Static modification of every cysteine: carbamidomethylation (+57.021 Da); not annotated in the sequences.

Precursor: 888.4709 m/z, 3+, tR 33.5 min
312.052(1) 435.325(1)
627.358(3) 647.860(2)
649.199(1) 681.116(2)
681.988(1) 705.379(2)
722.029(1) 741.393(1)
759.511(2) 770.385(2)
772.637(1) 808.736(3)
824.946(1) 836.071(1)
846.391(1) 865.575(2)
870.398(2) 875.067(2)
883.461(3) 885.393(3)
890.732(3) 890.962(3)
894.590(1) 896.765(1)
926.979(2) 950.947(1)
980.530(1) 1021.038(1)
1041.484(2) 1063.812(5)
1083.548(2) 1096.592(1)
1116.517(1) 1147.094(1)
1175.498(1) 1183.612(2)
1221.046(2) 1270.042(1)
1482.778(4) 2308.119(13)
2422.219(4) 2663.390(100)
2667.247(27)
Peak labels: 2663.39 parent, 2422.22 y22, 890.96 b16^2, 627.36 y5, 883.46 y8, 705.38 b12^2, 770.39 y21^3, 647.86 b11^2, 1041.48 y19-NH3^2, 1183.61 y11, 1096.59 y10, 824.95 b15-H2O^2
ID: KLIPIYDSNLHDASVNANAQPNIR, 90%
Mods: none | Chemical formula: C116H187N35O37 | Precursor mass error: +3.1 ppm | Explained intensity: 57% | Backbone bonds with an ion: 8 of 23 | Protein: Lipid A deacylase LpxR family protein (SAMN05444388_111132, A0A1M5TH62) | Position in protein: 208-231 | Observed mass: 2662.391 Da | Residues whose order the peaks leave open: K1-L2, P4-H11, V15-N16, A17-A19, Q20-R24

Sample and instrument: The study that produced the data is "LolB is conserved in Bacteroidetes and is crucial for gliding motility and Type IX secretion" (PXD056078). The analysed material came from Flavobacterium johnsoniae. The proteins were cleaved with trypsin. MS used: timsTOF Pro.